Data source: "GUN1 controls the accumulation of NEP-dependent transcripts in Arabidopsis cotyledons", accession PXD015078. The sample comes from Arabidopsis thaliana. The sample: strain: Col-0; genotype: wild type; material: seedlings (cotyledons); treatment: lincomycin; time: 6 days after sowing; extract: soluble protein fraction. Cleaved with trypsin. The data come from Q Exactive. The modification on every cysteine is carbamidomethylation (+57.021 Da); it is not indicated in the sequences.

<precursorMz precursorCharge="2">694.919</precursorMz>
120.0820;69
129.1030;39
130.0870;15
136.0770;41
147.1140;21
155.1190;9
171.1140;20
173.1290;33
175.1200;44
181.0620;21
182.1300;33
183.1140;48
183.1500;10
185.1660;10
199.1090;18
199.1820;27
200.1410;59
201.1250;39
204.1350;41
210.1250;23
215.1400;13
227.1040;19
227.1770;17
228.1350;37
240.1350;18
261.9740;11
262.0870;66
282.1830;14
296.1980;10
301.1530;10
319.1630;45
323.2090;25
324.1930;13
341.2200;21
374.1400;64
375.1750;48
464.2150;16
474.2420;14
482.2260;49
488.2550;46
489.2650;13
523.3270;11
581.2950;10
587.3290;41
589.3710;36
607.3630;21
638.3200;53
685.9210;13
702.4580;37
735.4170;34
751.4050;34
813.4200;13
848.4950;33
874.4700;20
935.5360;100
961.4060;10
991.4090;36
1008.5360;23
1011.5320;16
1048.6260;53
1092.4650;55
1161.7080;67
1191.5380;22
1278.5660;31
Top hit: QVLLSLQAFTLR (confident, 99%)
Molecular formula: C64H109N17O17; Calculated monoisotopic mass: 1387.8187 Da; Backbone bonds with an ion: 7 of 11; Neutral mass: 1387.823 Da
Ions assigned:
ion	m/z
y1	175.1200
y5	607.3630
y6	735.4170
y7	848.4950
y8	935.5360
y9	1048.6260
y10	1161.7080
b2	228.1350
b3	341.2200
b2-18	210.1250
b3-18	323.2090
b3-17	324.1930
b5-18	523.3270
a2	200.1410
precursor-18^2	685.9210
F immonium	120.0820